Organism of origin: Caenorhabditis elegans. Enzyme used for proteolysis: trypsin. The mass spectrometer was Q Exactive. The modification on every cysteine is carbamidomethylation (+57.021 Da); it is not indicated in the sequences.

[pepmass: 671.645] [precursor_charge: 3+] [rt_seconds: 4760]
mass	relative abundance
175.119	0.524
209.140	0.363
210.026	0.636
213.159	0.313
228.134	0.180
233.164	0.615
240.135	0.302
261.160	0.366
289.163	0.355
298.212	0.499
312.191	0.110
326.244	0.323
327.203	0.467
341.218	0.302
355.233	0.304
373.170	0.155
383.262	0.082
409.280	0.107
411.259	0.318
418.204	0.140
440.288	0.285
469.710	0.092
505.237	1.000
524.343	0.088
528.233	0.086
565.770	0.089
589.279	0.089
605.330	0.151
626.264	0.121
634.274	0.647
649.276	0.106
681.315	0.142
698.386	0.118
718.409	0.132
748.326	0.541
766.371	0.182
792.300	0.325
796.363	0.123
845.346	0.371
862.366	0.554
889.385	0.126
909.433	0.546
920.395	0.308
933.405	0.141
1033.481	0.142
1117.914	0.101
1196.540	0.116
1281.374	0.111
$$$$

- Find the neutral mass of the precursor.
  That works out to 2011.913 Da: (m/z − 1.00728) × 3.

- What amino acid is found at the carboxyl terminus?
  Arginine, i.e. R.

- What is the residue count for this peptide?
  Residue count: 16.

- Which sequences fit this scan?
  IFEKEFDLENNESENR (99%)

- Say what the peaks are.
  y1 (175.12), a2 (233.16), b2 (261.16), y2 (289.16), y3 (418.20), y4 (505.24), y5 (634.27), b11-H2O^2 (681.32), y6 (748.33), y7-NH3 (845.35), y7 (862.37), b7 (909.43)